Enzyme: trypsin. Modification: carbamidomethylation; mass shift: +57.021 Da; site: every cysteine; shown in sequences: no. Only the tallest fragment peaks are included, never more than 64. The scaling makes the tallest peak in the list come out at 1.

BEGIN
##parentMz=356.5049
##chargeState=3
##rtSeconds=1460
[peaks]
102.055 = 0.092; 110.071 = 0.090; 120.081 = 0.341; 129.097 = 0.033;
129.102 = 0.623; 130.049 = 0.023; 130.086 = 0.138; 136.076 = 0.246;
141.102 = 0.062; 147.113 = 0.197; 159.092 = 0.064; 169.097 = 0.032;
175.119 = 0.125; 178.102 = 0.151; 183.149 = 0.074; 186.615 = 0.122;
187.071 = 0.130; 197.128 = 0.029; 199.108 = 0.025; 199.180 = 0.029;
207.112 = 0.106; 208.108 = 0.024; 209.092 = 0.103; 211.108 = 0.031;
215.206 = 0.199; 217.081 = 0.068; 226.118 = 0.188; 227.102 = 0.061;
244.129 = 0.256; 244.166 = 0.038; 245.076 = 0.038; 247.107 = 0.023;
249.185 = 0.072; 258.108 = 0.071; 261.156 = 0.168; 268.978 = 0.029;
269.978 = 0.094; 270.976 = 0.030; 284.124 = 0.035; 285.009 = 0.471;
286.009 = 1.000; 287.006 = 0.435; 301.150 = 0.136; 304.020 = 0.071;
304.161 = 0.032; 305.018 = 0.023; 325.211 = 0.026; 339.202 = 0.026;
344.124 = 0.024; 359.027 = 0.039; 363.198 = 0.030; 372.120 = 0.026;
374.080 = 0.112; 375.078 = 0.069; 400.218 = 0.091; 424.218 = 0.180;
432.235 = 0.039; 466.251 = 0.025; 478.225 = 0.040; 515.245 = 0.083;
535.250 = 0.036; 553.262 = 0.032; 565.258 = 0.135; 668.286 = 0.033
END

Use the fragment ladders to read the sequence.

Precursor (3+) at m/z 356.5049: neutral mass 1066.493 Da.

y ions: C-terminus first, starting mass water plus a proton (19.018):
y1 147.113: +128.095 = K
y2 261.156: +114.043 = N
y3 424.218: +163.062 = Y
y4 553.262: +129.044 = E
y5 668.286: +115.024 = D
What remains between the final y ion and the whole peptide (MH+)? 399.21 = an unread stretch

b ions, from the N-terminus, starting at a proton (1.007):
b2 244.129: +243.122 = perhaps D + K, or R + S (order unknown)
b3 301.150: +57.021 = G
b4 400.218: +99.068 = V
b5 515.245: +115.027 = D

Reading, N- to C-terminus: (243.122 Da)GVDEYNK (unresolved stretches are given as masses).

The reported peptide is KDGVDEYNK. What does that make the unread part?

243.122 = KD (calculated 243.122)
Calculated mass 1066.493 Da; observed 1066.493 Da.

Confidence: almost certain
Annotated peaks: 129.102 = y1-H2O | 244.129 = b2 | 136.076 = imm(Y) | 147.113 = y1 | 226.118 = b2-H2O | 424.218 = y3 | 261.156 = y2 | 130.086 = y1-NH3 | 301.150 = b3 | 102.055 = imm(E) | 400.218 = b4 | 515.245 = b5 | 227.102 = b2-NH3 | 535.250 = y4-H2O | 284.124 = b3-NH3 | 668.286 = y5 | 553.262 = y4